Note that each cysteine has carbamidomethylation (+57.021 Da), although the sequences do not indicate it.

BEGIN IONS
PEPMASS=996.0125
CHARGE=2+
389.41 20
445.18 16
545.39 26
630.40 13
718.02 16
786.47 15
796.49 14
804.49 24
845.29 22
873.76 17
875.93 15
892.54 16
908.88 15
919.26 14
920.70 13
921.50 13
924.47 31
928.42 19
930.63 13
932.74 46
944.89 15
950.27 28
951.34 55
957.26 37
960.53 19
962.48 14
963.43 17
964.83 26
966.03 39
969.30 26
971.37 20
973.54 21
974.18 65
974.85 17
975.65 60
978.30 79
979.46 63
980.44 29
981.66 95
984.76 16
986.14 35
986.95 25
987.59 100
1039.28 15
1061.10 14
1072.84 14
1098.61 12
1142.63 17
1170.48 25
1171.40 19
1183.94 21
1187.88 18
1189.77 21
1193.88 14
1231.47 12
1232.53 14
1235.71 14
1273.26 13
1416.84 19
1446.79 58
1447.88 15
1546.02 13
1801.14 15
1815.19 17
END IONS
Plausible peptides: not identified

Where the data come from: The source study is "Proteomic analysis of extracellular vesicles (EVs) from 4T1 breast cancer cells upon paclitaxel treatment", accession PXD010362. Biological source: Mus musculus. Experimental condition: strain: 4T1; material: extracellular vesicles; treatment: paclitaxel; time: 72 h; medium: EV-depleted medium with 5% FBS. Note that the instrument was LTQ Orbitrap Elite. The fragment scans are low resolution (about ±0.5 m/z).